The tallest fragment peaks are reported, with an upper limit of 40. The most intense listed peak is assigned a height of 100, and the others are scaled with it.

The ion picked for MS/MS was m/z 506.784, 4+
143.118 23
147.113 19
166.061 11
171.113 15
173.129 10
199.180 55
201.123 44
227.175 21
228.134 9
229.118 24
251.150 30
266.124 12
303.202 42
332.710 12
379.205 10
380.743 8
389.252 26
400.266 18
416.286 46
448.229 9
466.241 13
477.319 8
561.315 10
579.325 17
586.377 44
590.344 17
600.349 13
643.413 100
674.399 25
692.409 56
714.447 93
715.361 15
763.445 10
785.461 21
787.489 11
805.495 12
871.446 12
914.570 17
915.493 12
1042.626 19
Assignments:
- y1, 147.113
- y3, 400.266
- y5, 600.349
- y6, 715.361
- y8, 915.493
- b2, 171.113
- a2, 143.118
Rank 1: VASDIWKPVLSIDAEPRK 90%
Chemical formula: C92H150N24O27
Theoretical neutral mass: 2023.1102 Da
Share of listed intensity explained: 12%
Organism: Mus musculus
Probably co-isolated: LLIHQSLAGGIIGVK/3 at m/z 506.98, with b2 227.175, y3 303.202, y4 416.286, b4 477.319, y7 643.413, b6 692.409, y8 714.447, b7 805.495, y10 914.570, y11 1042.626

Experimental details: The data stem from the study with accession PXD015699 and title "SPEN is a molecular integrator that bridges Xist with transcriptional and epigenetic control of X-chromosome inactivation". Organism of origin: Mus musculus. The sample: material: nuclear extract; extract: GFP-trap immunoprecipitate. Digestion of the proteins employed trypsin. Mass spectrometer: Q Exactive HF-X. Fragmentation method: HCD.